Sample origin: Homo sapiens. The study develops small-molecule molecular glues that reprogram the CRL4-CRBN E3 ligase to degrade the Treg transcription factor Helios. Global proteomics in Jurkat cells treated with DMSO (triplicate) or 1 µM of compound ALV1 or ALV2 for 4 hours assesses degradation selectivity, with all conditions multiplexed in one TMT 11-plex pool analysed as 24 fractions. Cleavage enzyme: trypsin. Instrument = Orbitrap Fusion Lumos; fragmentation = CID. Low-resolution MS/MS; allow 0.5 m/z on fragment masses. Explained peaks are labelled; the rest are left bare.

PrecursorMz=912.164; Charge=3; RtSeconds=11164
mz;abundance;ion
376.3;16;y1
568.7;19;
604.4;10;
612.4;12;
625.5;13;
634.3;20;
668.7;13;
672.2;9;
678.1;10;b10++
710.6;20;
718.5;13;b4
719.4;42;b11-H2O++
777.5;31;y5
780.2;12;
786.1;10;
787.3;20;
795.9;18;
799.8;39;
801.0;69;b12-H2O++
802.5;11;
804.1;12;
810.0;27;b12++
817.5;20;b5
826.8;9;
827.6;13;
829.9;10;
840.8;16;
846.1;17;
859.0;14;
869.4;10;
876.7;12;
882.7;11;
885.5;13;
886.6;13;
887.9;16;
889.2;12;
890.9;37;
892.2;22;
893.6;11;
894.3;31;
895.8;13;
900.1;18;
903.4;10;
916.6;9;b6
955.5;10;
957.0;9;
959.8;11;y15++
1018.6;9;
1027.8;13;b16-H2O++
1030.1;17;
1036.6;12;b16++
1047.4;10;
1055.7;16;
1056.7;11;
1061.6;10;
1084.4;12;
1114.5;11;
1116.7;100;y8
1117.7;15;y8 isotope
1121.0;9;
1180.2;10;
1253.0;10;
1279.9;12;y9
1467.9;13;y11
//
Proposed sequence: [TMT6plex]-EMDIVVHTLSTYPELNSSIK[TMT6plex]
Confidence: high
Calculated monoisotopic mass: 2733.4665 Da
Explained intensity: 38%
Bonds covered: 10 of 19
Precursor neutral mass: 2733.470 Da